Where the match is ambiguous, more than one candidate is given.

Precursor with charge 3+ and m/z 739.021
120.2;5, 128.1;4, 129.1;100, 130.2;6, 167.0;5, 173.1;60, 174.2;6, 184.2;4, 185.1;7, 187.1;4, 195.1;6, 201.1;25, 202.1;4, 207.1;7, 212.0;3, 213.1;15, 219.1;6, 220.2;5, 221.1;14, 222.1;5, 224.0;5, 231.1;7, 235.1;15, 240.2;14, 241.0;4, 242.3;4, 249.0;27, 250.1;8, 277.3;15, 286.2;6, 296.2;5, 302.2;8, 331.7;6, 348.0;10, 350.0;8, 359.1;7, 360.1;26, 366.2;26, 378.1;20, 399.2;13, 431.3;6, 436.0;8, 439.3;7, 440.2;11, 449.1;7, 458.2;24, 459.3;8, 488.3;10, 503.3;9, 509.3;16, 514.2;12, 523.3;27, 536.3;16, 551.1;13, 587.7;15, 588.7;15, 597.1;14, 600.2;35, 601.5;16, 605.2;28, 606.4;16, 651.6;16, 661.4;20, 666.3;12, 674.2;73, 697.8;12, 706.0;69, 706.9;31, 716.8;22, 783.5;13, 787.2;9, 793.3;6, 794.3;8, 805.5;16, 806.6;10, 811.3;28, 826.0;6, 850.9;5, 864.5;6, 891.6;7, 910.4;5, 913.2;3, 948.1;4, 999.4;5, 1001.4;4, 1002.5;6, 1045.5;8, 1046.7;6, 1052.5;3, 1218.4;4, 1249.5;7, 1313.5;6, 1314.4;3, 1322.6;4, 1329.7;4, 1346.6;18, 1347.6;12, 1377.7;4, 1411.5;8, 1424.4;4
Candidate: SIKETFVPPTNHTYPHM[Oxidation]EA
Assignment confidence: very high, 99%
Elemental formula: C99H147N25O31S
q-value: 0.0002
From protein: L-glutamate gamma-semialdehyde dehydrogenase (rocA, I7GET1)
Residues: 524-542
Protein's organism: Mycolicibacterium smegmatis
Neutral mass: 2214.041 Da
Peak labels:
706.0 y12++
173.1 a2
600.2 y5
366.2 y3
201.1 b2 or y2-H2O
458.2 b4
805.5 b7
551.1 b10++
440.2 b4-H2O
806.6 b7 M+1
348.0 y3-H2O
503.3 y4
459.3 b4 M+1
219.1 y2
864.5 y7
1313.5 y11
120.2 Imm-F
1001.4 y8
1314.4 y11 M+1

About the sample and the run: Material from Mycolicibacterium smegmatis was analysed. Sample conditions: material: whole cells; medium: Middlebrook 7H9; time: mid-exponential phase (OD600 0.8); genotype: nagA deletion mutant. Enzyme used for proteolysis: trypsin. Measurements were performed with Orbitrap Fusion as the instrument. Fragment masses are of low resolution, good to about 0.5 m/z.